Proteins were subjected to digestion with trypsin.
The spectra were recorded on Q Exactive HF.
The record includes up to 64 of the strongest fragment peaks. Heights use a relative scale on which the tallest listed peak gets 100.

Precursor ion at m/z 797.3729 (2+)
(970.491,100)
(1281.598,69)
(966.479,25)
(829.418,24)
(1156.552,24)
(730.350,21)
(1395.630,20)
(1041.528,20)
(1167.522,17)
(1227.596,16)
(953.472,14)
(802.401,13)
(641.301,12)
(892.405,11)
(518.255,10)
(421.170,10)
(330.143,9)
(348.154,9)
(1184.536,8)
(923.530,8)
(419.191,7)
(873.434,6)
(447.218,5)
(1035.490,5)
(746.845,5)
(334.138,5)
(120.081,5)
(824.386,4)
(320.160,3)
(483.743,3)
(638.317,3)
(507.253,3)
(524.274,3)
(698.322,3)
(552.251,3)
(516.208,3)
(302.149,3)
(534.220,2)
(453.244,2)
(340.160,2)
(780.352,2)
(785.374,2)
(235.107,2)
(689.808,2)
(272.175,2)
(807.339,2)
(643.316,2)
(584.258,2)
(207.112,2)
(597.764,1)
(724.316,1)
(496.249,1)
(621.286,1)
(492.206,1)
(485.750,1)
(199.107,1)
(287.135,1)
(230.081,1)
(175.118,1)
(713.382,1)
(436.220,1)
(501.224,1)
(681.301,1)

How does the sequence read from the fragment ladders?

Precursor m/z = 797.3729, charge = 2+, neutral mass = 1592.731 Da.

y-ion ladder, read starting at the C-terminus, from H2O plus a proton (19.018):
y1 175.118: +156.100 = R
y 496.249: +321.131 = a stretch that the mass alone does not identify
y 643.316: +147.067 = F
y 730.350: +87.034 = S
y 829.418: +99.068 = V
y 966.479: +137.061 = H
y 1184.536: +218.057 = a gap consistent with A + M(+15.99), or M + S
y 1281.598: +97.062 = P
y 1395.630: +114.032 = N
Going from the last y ion to the whole peptide (MH+): 198.11 = a gap consistent with P + T

What the steps support is [198.11 Da]NP[218.057 Da]HVSF[321.131 Da]R; they leave the rest open.

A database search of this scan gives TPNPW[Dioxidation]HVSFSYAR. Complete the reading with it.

198.11 = TP (calculated 198.100)
218.057 = W[Dioxidation] (calculated 218.069)
321.131 = SYA (calculated 321.132)
The peptide's calculated mass is 1592.737 Da.

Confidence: strong, 90%
Interpreted peaks: 1281.60 is y10, 966.48 is y8, 829.42 is y7, 730.35 is y6, 1395.63 is y11, 1167.52 is b10-H2O, 641.30 is y10^2, 1184.54 is y9, 746.85 is y12^2, 120.08 is immonium F, 483.74 is y8^2, 698.32 is y11^2, 552.25 is internal-PW[Dioxidation]HV, 235.11 is internal-SF, 689.81 is y11-NH3^2, 643.32 is y5, 584.26 is b10-H2O^2, 207.11 is internal-SF-CO, 496.25 is y4, 199.11 is b2, 175.12 is y1